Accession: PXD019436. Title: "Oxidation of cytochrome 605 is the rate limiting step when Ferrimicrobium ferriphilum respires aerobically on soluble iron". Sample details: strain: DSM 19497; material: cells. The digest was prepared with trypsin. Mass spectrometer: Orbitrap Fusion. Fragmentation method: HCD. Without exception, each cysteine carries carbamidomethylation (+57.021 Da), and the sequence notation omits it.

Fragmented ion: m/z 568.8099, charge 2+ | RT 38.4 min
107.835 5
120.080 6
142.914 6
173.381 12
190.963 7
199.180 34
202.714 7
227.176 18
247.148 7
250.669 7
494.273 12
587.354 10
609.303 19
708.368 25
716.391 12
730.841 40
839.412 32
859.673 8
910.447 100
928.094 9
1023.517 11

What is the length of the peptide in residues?
Residue count: 10.

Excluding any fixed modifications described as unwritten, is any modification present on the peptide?
No, none.

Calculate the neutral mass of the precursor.
The m/z less the proton mass (1.00728), all multiplied by 2, is 1135.605 Da.

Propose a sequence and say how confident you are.
ILAMVDAFTR (confident)

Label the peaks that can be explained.
120.080  imm F
199.180  a2
227.176  b2
494.273  y4
609.303  y5
708.368  y6
839.412  y7
910.447  y8
1023.517  y9

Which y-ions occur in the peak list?
y4, y5, y6, y7, y8 and y9.

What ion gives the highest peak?
The peak at m/z 910.447 is the ion y8, which here means the last 8 residues (AMVDAFTR), charge 1+.